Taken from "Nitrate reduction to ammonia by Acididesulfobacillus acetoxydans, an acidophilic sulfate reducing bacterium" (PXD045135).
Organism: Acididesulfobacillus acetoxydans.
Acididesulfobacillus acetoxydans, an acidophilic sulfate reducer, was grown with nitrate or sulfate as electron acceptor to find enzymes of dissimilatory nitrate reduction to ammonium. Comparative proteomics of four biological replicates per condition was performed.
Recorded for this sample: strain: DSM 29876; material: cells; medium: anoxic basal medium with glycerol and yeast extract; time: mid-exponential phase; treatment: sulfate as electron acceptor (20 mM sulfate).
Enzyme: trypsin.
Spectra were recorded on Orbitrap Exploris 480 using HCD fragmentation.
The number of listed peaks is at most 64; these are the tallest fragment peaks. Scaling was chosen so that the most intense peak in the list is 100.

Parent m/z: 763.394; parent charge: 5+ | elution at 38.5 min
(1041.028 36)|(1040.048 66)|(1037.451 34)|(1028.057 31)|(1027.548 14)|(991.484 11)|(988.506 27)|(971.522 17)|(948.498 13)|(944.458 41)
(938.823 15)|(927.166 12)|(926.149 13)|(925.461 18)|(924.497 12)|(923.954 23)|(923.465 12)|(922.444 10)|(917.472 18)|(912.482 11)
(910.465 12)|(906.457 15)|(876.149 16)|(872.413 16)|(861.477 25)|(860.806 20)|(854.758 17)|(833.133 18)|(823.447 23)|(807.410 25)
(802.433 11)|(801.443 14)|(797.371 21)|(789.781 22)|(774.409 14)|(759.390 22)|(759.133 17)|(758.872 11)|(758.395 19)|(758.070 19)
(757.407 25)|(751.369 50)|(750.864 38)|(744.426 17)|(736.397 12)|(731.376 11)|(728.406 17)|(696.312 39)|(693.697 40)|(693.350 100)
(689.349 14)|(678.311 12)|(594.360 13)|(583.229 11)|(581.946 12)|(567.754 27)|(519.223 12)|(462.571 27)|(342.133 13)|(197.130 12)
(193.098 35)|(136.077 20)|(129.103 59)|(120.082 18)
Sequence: EMNHALPEDPVLFLKPPSALLDPEAEIERPAMSR
Chance of being right: 0.90
Alternatives: none close
Theoretical neutral mass: 3811.9277 Da | Species: Acididesulfobacillus acetoxydans | Neutral mass: 3811.934 Da | Residues whose order the peaks leave open: E1-A5, P7-D9, L12-L14, P16-L20, P23-R34
Fragment annotation:
| m/z | ion |
|---|---|
| 120.082 | immonium F |
| 342.133 | internal PED |
| 462.571 | y12+++ |
| 519.223 | b9++ |
| 567.754 | b10++ |
| 583.229 | b5 |
| 678.311 | b6-H2O |
| 693.350 | y12++ |
| 693.697 | y19+++ |
| 696.312 | b6 |
| 736.397 | y20+++ |
| 750.864 | y13++ |
| 751.369 | y13++ M+1 |
| 807.410 | y14++ |
| 860.806 | y23+++ |
| 1037.451 | b9 |
| 1040.048 | y19++ |
Another precursor seems to contribute: THMAQDIIENFADLEGQEVK, 3+, precursor 763.37. Ions: y6 689.349, b7 797.371, y7 802.433, y8 917.472, y9 988.506